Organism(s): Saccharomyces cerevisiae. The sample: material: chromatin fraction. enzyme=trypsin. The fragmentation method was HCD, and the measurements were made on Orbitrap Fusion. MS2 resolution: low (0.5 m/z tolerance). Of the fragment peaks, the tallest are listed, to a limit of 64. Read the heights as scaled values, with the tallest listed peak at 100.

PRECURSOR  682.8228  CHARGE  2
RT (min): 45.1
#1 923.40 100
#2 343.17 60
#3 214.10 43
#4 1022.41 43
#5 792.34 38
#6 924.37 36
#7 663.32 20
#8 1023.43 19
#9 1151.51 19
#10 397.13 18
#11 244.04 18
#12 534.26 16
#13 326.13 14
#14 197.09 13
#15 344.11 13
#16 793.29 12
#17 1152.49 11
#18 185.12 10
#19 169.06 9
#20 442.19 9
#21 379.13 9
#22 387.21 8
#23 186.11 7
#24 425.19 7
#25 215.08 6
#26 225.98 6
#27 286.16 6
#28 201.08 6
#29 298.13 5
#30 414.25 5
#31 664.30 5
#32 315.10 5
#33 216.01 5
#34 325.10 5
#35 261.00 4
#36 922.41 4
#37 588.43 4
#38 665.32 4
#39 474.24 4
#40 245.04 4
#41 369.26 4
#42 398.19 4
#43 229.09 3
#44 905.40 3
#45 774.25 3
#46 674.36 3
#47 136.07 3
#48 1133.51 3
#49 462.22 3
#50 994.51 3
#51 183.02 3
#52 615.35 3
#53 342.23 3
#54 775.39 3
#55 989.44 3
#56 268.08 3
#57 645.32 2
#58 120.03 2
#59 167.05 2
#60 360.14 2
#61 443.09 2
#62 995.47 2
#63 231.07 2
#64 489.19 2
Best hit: VNEVMEEFTTR(+10.01) [firm, 99%]
Modifications: a heavy SILAC label on R11
Calculated monoisotopic mass: 1363.6317 Da
Precursor error: -0.5 ppm
Bond coverage: 9 of 10
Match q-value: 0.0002
Source protein: Trehalose-phosphatase (TPS2, P31688)
Protein positions: 668-678
Observed mass: 1363.631 Da
Residues the ladder does not order: V1-N2
Annotated peaks:
120.03,Imm-F
167.05,y1-H2O
185.12,y1
197.09,b2-NH3
214.10,b2
268.08,y2-H2O
286.16,y2
315.10,a3
325.10,b3-H2O
326.13,b3-NH3
343.17,b3
369.26,y3-H2O
387.21,y3
397.13,y6++
414.25,a4
425.19,b4-NH3
442.19,b4
443.09,b4 M+1
462.22,y7++
534.26,y4
645.32,y5-H2O
663.32,y5
664.30,y5 M+1
792.34,y6
793.29,y6 M+1
905.40,y7-H2O
923.40,y7
924.37,y7 M+1
1022.41,y8
1023.43,y8 M+1
1133.51,y9-H2O
1151.51,y9
1152.49,y9 M+1